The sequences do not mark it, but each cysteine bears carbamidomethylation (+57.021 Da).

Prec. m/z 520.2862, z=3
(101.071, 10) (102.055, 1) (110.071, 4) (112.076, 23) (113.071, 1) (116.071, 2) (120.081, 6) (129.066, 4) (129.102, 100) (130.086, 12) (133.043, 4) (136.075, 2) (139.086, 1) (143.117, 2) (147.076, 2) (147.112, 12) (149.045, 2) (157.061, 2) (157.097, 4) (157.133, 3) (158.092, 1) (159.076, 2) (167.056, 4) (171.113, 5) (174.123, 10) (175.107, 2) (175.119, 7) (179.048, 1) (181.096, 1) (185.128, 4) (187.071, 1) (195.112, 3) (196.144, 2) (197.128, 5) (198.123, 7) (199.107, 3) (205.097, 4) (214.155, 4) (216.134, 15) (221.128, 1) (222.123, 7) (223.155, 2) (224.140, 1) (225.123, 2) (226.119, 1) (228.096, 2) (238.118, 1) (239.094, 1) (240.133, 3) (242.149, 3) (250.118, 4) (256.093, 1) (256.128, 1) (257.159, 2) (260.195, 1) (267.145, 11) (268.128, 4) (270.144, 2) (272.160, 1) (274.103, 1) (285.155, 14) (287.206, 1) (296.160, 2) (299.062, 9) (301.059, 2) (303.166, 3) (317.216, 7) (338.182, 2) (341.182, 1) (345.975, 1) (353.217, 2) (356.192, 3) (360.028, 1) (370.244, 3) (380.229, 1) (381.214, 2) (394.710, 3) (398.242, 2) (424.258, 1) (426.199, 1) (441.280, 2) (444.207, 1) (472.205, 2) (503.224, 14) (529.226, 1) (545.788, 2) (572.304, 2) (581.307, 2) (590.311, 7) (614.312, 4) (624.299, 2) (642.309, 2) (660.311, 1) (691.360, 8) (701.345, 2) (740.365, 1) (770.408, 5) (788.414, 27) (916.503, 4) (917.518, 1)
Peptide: [Formyl]-KQIASSKPTGSEGLK (confidence 75%); K[Formyl]QIASSKPTGSEGLK (confidence 10%)
The fragments leave the site open.
Precursor neutral mass: 1557.837 Da
Matched peaks (best match):
m/z 101.07: imm(Q)
m/z 102.06: imm(E)
m/z 129.10: a1
m/z 130.09: y1-NH3
m/z 143.12: int(GL-CO)
m/z 147.11: y1
m/z 157.10: b1
m/z 157.13: int(IA-CO)
m/z 159.08: int(AS)
m/z 171.11: int(GL)
m/z 181.10: int(PT-H2O)
m/z 185.13: int(IA)
m/z 187.07: int(EG)
m/z 198.12: int(SK-H2O)
m/z 199.11: int(PT)
m/z 214.16: int(QI-CO)
m/z 216.13: int(SK)
m/z 238.12: int(PTG-H2O)
m/z 242.15: int(QI)
m/z 256.09: int(GSE-H2O)
m/z 256.13: int(PTG)
m/z 257.16: a2
m/z 260.20: y2
m/z 268.13: b2-NH3
m/z 270.14: b5-NH3++
m/z 272.16: int(IAS)
m/z 274.10: int(GSE)
m/z 285.16: b2
m/z 303.17: int(SSK)
m/z 317.22: y3
m/z 370.24: a3
m/z 380.23: b3-H2O
m/z 381.21: b3-NH3
m/z 394.71: y8++
m/z 398.24: b3
m/z 472.21: int(PTGSE)
m/z 529.23: int(PTGSEG)
m/z 545.79: y11++
m/z 572.30: y6-H2O
m/z 581.31: y12++
m/z 590.31: y6
m/z 691.36: y7
m/z 770.41: y8-H2O
m/z 788.41: y8
m/z 916.50: y9

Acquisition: For digestion, trypsin was used. Instrument: Q Exactive.